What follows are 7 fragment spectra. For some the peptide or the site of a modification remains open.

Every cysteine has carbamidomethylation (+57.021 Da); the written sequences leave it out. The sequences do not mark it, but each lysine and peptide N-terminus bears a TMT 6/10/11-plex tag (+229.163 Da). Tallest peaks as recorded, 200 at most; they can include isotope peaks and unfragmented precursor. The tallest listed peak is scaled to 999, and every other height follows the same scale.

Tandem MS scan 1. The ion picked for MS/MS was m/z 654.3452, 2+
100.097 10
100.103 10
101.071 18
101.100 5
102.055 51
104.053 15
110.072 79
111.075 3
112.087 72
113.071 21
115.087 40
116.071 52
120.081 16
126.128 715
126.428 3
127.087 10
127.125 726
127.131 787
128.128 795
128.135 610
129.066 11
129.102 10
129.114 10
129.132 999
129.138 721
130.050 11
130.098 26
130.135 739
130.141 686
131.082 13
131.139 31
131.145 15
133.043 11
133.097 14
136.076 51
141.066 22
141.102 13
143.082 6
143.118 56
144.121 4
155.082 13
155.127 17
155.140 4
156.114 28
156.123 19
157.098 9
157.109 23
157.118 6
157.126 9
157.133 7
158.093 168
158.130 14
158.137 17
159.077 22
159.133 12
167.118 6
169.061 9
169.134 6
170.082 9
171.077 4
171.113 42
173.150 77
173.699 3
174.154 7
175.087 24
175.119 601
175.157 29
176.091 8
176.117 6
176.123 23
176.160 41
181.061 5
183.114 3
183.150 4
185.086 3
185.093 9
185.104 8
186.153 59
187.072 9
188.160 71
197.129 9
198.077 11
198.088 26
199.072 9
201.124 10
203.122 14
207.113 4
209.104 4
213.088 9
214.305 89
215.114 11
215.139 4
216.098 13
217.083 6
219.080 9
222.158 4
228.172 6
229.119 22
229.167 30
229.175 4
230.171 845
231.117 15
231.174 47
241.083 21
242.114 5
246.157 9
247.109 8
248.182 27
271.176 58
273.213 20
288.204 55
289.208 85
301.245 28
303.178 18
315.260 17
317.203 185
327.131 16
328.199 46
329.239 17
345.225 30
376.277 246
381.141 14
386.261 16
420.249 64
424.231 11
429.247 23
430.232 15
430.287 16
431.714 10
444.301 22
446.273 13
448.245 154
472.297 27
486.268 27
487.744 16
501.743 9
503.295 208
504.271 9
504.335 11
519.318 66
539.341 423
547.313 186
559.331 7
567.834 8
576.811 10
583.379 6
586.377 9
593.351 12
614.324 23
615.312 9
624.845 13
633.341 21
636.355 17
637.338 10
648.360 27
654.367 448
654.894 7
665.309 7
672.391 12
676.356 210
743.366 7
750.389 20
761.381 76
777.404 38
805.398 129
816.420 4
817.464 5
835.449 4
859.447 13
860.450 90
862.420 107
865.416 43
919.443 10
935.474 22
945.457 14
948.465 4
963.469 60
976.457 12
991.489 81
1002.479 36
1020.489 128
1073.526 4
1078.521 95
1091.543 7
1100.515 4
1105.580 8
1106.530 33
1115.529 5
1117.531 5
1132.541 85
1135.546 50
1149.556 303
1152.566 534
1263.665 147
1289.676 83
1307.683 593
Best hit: SMVEEGTGLR (prob. 0.99)
Chemical formula: C51[13C]4H95N14[15N]O19S
Intensity explained: 72%
Protein match: Plectin (PLEC, Q15149)
Peak assignments: y1+ = 175.119, y2+ = 288.204, y3+ = 345.225, y4+ = 446.273, y5+ = 503.295, y7+ = 761.381, y8+ = 860.450, y9+ = 991.489, b1+ = 317.203, b2+ = 448.245, b3+ = 547.313, b4+ = 676.356, b5+ = 805.398, b6+ = 862.420, b7+ = 963.469, b8+ = 1020.489, y1-H2O+ = 157.109, y1-NH3+ = 158.093, y2-NH3+ = 271.176, y3-NH3+ = 328.199, y4-NH3+ = 429.247, y5-NH3+ = 486.268, y6-H2O+ = 614.324, y6-NH3+ = 615.312, y7-H2O+ = 743.366, b2-H2O+ = 430.232, b7-H2O+ = 945.457, b8-H2O+ = 1002.479, a1+ = 289.208, a2+ = 420.249, a3+ = 519.318, a4+ = 648.360, a5+ = 777.404, a7+ = 935.474, precursor+ = 1307.683, internal GTG-H2O = 198.088, internal GTG = 216.098, Imm-E = 102.055, Imm-M = 104.053, Imm-R-NH3 = 112.087, Imm-R = 129.114, intact tag = 230.171, reporter ion = 126.128, reporter ion = 127.125, reporter ion = 127.131, reporter ion = 128.128, reporter ion = 128.135, reporter ion = 129.132, reporter ion = 129.138, reporter ion = 130.135, reporter ion = 130.141, reporter ion = 131.139, reporter ion = 131.145, intact tag isotope = 231.174

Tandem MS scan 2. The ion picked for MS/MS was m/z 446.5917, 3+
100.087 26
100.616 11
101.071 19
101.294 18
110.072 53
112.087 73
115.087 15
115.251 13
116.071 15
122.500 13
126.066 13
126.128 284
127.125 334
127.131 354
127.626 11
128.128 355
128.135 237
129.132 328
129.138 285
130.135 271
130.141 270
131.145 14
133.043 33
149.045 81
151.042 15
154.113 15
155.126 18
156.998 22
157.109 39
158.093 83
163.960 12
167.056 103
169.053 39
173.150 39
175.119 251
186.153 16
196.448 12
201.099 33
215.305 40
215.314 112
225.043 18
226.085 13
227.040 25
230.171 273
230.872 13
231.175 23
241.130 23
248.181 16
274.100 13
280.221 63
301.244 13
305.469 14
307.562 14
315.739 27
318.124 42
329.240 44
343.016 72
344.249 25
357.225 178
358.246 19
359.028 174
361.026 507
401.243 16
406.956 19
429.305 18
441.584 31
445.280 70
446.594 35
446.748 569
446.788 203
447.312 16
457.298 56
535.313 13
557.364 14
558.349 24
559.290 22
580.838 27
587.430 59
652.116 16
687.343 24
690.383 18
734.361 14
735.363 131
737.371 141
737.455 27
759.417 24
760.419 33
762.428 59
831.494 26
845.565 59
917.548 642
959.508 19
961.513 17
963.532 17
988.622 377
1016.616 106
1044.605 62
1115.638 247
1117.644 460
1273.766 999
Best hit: KQSDVM(ox)R (prob. 0.98)
Chemical formula: C50[13C]8H102N14[15N]2O17S
Intensity explained: 48%
Protein match: Large ribosomal subunit protein eL15 (RPL15, P61313)
Peak assignments: y1+ = 175.119, b1+ = 587.430, b2++ = 358.246, b4+ = 917.548, b5+ = 1016.616, y1-H2O+ = 157.109, y1-NH3+ = 158.093, y3-CH4SO+ = 357.225, y6-CH4SO+ = 687.343, a5+ = 988.622, precursor+++ = 446.594, Imm-Q = 101.071, Imm-R-NH3 = 112.087, intact tag = 230.171, reporter ion = 126.128, reporter ion = 127.125, reporter ion = 127.131, reporter ion = 128.128, reporter ion = 128.135, reporter ion = 129.132, reporter ion = 129.138, reporter ion = 130.135, reporter ion = 130.141, reporter ion = 131.145, intact tag isotope = 231.175

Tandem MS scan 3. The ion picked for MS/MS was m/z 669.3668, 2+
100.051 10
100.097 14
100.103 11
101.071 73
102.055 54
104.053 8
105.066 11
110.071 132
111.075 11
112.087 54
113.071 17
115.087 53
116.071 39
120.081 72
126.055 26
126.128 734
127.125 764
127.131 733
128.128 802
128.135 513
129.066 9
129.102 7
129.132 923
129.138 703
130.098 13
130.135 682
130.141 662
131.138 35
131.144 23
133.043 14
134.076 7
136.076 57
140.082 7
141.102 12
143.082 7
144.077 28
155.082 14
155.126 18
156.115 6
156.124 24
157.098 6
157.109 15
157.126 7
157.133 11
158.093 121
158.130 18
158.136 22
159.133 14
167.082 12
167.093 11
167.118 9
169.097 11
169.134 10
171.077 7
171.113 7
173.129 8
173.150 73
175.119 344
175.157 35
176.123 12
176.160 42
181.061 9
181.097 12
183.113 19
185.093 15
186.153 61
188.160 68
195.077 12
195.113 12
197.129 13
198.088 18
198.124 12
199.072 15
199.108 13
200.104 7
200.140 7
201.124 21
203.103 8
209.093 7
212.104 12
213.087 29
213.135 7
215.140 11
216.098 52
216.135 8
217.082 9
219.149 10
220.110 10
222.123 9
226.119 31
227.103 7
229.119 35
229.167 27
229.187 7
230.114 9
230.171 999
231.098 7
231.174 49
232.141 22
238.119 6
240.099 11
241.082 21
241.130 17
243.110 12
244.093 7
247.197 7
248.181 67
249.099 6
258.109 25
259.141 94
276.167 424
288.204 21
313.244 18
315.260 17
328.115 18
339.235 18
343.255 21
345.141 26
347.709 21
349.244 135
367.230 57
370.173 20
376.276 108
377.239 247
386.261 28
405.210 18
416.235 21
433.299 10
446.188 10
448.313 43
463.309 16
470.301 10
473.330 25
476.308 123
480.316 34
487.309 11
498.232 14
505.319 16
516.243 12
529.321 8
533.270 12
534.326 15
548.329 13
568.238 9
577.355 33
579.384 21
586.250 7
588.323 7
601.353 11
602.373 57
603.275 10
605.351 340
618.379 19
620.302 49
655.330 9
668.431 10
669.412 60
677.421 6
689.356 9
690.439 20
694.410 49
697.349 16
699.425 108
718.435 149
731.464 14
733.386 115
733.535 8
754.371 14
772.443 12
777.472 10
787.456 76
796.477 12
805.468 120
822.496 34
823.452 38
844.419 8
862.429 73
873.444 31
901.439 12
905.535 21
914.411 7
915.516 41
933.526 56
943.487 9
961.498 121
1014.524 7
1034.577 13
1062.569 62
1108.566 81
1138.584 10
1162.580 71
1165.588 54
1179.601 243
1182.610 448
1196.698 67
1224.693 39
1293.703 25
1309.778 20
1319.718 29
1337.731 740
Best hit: FVELSQETR (prob. 0.99)
Chemical formula: C56[13C]4H97N14[15N]O19
Intensity explained: 75%
Protein match: Protein phosphatase Slingshot homolog 2 (SSH2, Q76I76)
Peak assignments: y1+ = 175.119, y2+ = 276.167, y3+ = 405.210, y4+ = 533.270, y5+ = 620.302, y6+ = 733.386, y7+ = 862.429, y8+ = 961.498, b1+ = 377.239, b2+ = 476.308, b3+ = 605.351, b4+ = 718.435, b5+ = 805.468, b6+ = 933.526, b7+ = 1062.569, y1-H2O+ = 157.109, y1-NH3+ = 158.093, y2-NH3+ = 259.141, y4-NH3+ = 516.243, y5-NH3+ = 603.275, y7-H2O+ = 844.419, y8-H2O+ = 943.487, b5-H2O+ = 787.456, b6-H2O+ = 915.516, a1+ = 349.244, a2+ = 448.313, a3+ = 577.355, a4+ = 690.439, a5+ = 777.472, a6+ = 905.535, a7+ = 1034.577, precursor+ = 1337.731, internal SQE = 345.141, internal SQET = 446.188, Imm-Q = 101.071, Imm-E = 102.055, Imm-R-NH3 = 112.087, Imm-F = 120.081, intact tag = 230.171, reporter ion = 126.128, reporter ion = 127.125, reporter ion = 127.131, reporter ion = 128.128, reporter ion = 128.135, reporter ion = 129.132, reporter ion = 129.138, reporter ion = 130.135, reporter ion = 130.141, reporter ion = 131.138, reporter ion = 131.144, y1+ isotope = 176.123, intact tag isotope = 231.174

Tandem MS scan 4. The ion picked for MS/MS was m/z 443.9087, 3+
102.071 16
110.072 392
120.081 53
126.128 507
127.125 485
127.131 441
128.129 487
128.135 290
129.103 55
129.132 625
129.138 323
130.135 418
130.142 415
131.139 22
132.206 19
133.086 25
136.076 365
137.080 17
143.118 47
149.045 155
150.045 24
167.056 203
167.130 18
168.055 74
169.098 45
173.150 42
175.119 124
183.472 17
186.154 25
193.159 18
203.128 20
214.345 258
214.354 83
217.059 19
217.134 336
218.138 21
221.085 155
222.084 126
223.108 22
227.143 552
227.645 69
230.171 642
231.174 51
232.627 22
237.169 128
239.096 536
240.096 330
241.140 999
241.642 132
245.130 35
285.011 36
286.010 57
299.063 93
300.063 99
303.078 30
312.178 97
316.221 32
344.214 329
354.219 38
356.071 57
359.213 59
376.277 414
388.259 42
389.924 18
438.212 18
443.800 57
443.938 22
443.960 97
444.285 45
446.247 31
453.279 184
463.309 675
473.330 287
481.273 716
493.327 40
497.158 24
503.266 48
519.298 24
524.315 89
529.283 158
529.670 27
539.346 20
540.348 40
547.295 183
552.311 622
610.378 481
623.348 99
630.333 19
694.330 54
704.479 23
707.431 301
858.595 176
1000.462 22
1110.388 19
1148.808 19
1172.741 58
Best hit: ESTM(ox)YPK (prob. 0.90)
Chemical formula: C53[13C]8H98N10[15N]2O18S
Intensity explained: 39%
Protein match: Protein RCC2 (RCC2, Q9P258)
Peak assignments: y1+ = 376.277, y2+ = 473.330, y2++ = 237.169, b1+ = 359.213, b2+ = 446.247, b3+ = 547.295, b4+ = 694.330, b3-H2O+ = 529.283, b4-CH4SO+ = 630.333, a3+ = 519.298, Imm-Y = 136.076, intact tag = 230.171, reporter ion = 126.128, reporter ion = 127.125, reporter ion = 127.131, reporter ion = 128.129, reporter ion = 128.135, reporter ion = 129.132, reporter ion = 129.138, reporter ion = 130.135, reporter ion = 130.142, reporter ion = 131.139, Imm-Y isotope = 137.080, intact tag isotope = 231.174

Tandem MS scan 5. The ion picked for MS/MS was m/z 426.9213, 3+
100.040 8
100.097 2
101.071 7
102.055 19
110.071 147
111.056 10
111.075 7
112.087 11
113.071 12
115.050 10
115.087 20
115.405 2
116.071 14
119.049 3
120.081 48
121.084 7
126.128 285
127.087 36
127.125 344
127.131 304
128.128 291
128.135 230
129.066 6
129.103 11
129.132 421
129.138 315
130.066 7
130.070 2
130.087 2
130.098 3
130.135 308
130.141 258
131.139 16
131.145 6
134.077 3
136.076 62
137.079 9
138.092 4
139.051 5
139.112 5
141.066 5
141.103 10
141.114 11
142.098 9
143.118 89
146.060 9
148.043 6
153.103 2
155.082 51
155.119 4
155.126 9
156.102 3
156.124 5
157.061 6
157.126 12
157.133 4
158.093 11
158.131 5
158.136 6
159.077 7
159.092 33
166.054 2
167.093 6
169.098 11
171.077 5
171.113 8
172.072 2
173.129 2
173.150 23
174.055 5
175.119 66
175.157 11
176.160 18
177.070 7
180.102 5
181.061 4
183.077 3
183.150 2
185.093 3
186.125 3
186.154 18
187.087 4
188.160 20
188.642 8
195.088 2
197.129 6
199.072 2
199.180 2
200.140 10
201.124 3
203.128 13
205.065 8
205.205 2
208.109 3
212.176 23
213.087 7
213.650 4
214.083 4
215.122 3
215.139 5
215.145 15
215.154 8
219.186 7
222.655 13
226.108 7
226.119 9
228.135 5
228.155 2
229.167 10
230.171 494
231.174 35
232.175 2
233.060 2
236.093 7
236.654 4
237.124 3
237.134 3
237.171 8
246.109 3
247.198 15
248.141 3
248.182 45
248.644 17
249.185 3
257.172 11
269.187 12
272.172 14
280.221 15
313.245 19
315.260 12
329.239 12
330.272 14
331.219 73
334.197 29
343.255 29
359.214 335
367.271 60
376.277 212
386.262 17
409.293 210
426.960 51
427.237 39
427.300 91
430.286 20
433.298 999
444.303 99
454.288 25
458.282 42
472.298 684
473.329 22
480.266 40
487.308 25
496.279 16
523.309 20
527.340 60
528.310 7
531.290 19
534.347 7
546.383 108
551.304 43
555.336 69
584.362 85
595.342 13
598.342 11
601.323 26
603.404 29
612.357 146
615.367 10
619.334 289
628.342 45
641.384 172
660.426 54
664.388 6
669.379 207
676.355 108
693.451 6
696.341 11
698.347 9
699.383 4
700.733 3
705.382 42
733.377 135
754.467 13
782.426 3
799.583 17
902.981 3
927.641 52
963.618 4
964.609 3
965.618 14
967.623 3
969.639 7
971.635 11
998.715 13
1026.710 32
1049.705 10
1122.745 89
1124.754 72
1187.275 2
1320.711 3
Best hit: ELM(ox)GGIGK (prob. 0.99)
Chemical formula: C50[13C]8H101N11[15N]2O16S
Intensity explained: 72%
Protein match: Reactive oxygen species modulator 1 (ROMO1, P60602)
Peak assignments: y1+ = 376.277, y1++ = 188.642, y2+ = 433.298, y3+ = 546.383, y4+ = 603.404, y5+ = 660.426, b1+ = 359.214, b2+ = 472.298, b3+ = 619.334, b4+ = 676.355, b5+ = 733.377, b2-H2O+ = 454.288, b3-CH4SO+ = 555.336, b3-H2O+ = 601.323, b4-CH4SO+ = 612.357, b5-CH4SO+ = 669.379, a1+ = 331.219, a2+ = 444.303, a5+ = 705.382, internal GG = 115.050, internal GI-CO = 143.118, internal GI = 171.113, internal M(ox)G-CO = 177.070, internal M(ox)G = 205.065, internal GGI = 228.135, Imm-E = 102.055, intact tag = 230.171, reporter ion = 126.128, reporter ion = 127.125, reporter ion = 127.131, reporter ion = 128.128, reporter ion = 128.135, reporter ion = 129.132, reporter ion = 129.138, reporter ion = 130.135, reporter ion = 130.141, reporter ion = 131.139, reporter ion = 131.145, intact tag isotope = 231.174, intact tag 2nd isotope = 232.175

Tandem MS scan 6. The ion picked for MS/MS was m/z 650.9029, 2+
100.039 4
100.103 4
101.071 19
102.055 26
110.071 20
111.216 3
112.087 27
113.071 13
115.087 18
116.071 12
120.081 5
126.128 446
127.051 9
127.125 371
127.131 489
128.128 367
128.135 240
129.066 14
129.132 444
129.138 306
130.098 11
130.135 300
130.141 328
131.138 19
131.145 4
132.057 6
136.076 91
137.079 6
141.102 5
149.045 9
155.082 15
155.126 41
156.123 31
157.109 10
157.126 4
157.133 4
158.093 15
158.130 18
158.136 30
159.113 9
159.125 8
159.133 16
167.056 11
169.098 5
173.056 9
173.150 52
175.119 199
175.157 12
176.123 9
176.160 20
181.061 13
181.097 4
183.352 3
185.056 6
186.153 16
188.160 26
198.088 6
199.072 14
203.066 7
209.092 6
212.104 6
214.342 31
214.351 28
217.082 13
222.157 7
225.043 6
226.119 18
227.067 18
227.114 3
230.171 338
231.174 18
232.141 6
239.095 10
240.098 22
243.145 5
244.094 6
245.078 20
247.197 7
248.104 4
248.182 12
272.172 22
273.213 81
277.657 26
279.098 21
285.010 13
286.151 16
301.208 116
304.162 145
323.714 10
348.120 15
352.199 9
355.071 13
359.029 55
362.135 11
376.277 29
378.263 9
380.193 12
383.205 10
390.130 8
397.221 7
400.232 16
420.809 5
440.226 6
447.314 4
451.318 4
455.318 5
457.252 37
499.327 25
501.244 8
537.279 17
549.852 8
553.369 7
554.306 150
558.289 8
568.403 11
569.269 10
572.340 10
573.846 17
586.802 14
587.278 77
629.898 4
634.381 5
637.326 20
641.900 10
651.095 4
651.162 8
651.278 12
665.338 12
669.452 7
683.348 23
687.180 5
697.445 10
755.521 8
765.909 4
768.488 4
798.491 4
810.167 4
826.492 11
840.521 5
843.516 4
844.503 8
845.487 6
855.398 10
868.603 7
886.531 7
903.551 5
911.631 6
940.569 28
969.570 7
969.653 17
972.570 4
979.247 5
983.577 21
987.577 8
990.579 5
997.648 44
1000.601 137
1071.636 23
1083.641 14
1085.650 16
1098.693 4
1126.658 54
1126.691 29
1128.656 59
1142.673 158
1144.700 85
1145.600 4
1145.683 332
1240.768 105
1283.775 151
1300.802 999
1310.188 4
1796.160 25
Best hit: APKLEER (prob. 0.45); else none of these (prob. 0.55)
Peak assignments: y1+ = 175.119, y2+ = 304.162, y5+ = 903.551, y6+ = 1000.601, b1+ = 301.208, b3+ = 755.521, b4+ = 868.603, b5+ = 997.648, b5++ = 499.327, b6+ = 1126.691, y1-H2O+ = 157.109, y1-NH3+ = 158.093, y2-H2O+ = 286.151, y6-NH3+ = 983.577, a1+ = 273.213, a5+ = 969.653, a6+ = 1098.693, precursor-H2O++ = 641.900, precursor+ = 1300.802, Imm-E = 102.055, Imm-R-NH3 = 112.087, intact tag = 230.171, reporter ion = 126.128, reporter ion = 127.125, reporter ion = 127.131, reporter ion = 128.128, reporter ion = 128.135, reporter ion = 129.132, reporter ion = 129.138, reporter ion = 130.135, reporter ion = 130.141, reporter ion = 131.138, reporter ion = 131.145, y1+ isotope = 176.123, intact tag isotope = 231.174

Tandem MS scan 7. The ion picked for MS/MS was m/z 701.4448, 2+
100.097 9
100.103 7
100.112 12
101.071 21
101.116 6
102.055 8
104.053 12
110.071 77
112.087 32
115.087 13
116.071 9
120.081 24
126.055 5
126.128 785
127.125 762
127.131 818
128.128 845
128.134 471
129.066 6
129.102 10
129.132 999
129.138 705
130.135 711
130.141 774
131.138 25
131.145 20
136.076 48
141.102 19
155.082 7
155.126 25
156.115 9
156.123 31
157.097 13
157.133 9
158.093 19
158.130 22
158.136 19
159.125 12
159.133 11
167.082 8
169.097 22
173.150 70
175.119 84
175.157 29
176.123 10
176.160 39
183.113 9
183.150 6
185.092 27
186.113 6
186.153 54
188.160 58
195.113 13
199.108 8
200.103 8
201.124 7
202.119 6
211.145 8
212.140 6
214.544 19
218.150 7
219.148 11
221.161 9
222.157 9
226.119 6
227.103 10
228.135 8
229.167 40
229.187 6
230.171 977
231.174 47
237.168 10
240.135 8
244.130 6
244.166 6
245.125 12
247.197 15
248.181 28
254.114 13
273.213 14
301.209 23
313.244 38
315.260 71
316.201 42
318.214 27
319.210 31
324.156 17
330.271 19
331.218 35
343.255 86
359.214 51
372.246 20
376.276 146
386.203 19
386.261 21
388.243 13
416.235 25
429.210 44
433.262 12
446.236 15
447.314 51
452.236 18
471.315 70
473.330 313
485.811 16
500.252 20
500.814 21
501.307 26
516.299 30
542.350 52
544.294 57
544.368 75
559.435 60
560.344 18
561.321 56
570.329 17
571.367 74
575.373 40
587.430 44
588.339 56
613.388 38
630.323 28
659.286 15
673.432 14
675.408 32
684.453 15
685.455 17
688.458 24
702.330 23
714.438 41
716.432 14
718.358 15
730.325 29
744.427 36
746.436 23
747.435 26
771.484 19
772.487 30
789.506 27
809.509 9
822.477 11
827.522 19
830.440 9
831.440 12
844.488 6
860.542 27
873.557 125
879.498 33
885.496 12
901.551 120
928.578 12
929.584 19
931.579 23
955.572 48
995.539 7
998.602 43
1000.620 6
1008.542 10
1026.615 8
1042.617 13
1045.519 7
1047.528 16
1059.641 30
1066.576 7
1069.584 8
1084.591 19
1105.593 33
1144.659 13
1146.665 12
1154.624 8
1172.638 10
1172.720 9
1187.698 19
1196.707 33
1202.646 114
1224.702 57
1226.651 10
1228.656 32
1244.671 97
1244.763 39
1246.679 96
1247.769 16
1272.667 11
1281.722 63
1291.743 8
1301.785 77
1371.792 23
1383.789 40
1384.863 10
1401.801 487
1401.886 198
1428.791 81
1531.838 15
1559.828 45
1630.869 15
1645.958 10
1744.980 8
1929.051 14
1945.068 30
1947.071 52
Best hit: IQAATLQAK (prob. 0.90)
Chemical formula: C57[13C]8H114N14[15N]2O17
Intensity explained: 64%
Protein match: Tetratricopeptide repeat protein 39A (TTC39A, Q5SRH9)
Peak assignments: y1+ = 376.276, y2+ = 447.314, y3+ = 575.373, y4+ = 688.458, y5+ = 789.506, y6+ = 860.542, y7+ = 931.579, y8+ = 1059.641, b1+ = 343.255, b2+ = 471.315, b3+ = 542.350, b4+ = 613.388, b5+ = 714.438, b6+ = 827.522, b7+ = 955.572, b8+ = 1026.615, y8-NH3+ = 1042.617, b6-H2O+ = 809.509, a1+ = 315.260, precursor+ = 1401.886, Imm-Q = 101.071, intact tag = 230.171, reporter ion = 126.128, reporter ion = 127.125, reporter ion = 127.131, reporter ion = 128.128, reporter ion = 128.134, reporter ion = 129.132, reporter ion = 129.138, reporter ion = 130.135, reporter ion = 130.141, reporter ion = 131.138, reporter ion = 131.145, intact tag isotope = 231.174

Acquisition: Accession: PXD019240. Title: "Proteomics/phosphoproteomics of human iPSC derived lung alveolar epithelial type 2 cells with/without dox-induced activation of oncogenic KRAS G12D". The sample was sourced from Homo sapiens. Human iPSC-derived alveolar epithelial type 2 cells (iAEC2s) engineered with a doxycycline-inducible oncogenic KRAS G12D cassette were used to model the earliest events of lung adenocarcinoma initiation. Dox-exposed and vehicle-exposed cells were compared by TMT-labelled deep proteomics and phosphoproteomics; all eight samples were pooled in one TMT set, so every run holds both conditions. Enzyme used for proteolysis: trypsin. Which instrument? Q Exactive HF-X. Charge deconvolution was applied to those fragments whose charge was readable.